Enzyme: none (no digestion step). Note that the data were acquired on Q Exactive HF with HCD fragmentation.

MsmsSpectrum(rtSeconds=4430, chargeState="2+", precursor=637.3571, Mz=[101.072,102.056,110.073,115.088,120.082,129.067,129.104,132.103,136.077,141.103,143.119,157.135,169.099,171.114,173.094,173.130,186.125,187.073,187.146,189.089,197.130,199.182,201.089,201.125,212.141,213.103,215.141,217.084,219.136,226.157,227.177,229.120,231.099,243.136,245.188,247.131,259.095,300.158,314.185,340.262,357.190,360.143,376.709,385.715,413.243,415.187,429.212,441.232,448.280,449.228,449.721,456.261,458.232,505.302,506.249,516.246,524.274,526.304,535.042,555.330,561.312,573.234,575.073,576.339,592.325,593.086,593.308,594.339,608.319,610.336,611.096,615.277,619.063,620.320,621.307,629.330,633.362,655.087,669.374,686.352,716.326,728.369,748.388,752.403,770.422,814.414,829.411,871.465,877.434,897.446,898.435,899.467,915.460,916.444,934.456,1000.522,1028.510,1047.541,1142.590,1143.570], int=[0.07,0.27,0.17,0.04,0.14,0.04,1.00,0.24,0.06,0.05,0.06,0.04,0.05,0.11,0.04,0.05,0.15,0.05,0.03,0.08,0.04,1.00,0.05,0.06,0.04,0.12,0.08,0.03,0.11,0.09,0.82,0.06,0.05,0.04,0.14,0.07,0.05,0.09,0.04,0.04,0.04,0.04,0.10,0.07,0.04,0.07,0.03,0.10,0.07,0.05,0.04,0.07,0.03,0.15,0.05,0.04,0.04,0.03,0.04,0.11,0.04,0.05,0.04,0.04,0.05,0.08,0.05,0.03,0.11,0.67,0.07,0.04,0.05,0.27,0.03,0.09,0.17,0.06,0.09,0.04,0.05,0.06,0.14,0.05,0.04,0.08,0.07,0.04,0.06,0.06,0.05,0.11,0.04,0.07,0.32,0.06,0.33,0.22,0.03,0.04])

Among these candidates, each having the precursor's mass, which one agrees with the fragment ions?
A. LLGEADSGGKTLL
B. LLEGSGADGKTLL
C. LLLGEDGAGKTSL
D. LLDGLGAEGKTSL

Candidate C: LLLGEDGAGKTSL.

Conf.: 0.90
Fragment annotation:
102.056 imm E
132.103 y1
199.182 a2
201.125 y2-H2O
219.136 y2
227.177 b2
300.158 int. LGE
314.185 int. GAGK
340.262 b3
413.243 int. LLGE
415.187 int. LGED
448.280 y4
505.302 y5
524.274 y11²⁺
576.339 y6
633.362 y7
748.388 y8
877.434 y9
916.444 y10-H2O
934.456 y10
1047.541 y11